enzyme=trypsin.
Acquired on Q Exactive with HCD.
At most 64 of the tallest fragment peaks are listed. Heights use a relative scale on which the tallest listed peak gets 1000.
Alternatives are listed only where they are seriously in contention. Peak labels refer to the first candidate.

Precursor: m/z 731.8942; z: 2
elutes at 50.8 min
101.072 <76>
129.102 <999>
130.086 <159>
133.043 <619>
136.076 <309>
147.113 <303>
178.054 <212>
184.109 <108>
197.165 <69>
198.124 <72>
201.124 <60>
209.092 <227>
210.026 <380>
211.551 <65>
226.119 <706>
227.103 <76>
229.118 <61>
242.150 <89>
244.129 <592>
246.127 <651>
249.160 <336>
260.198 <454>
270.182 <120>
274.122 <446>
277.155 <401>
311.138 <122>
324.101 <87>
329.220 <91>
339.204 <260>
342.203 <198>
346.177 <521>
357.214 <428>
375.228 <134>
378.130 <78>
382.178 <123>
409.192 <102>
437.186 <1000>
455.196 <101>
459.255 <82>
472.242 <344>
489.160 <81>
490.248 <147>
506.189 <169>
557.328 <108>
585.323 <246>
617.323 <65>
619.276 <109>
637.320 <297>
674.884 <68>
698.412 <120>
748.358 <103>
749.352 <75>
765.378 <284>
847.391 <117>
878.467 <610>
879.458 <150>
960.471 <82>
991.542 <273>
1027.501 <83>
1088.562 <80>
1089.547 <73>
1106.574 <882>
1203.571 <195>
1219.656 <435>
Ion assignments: y1-H2O = 129.102; y9 = 1106.574; b2-H2O = 226.119; y7 = 878.467; b2 = 244.129; y2 = 260.198; y10 = 1219.656; b3 = 357.214; b4 = 472.242; y1 = 147.113; y5 = 637.320; y6 = 765.378; y8 = 991.542; b3-H2O = 339.204; b5 = 585.323; int. IDI = 342.203; b10 = 1203.571; int. QFDD = 506.189; y1-NH3 = 130.086; y4 = 490.248; y3 = 375.228; b6 = 698.412; a5 = 557.328; y6-NH3 = 748.358; a3 = 329.220; int. IQ = 242.150; b9 = 1088.562; int. FDD = 378.130; immonium Q = 101.072; b2-NH3 = 227.103; y9-NH3 = 1089.547; int. ID = 229.118; int. ID-CO = 201.124
Call: DKIDIIQFDDIK
Estimated probability: 0.99
Chemical formula: C66H107N15O22
Theoretical neutral mass: 1461.7715 Da
Mass error: +1.6 ppm
Bonds covered: 10 of 11
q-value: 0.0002
Order not fixed by the main ion series: D1-K2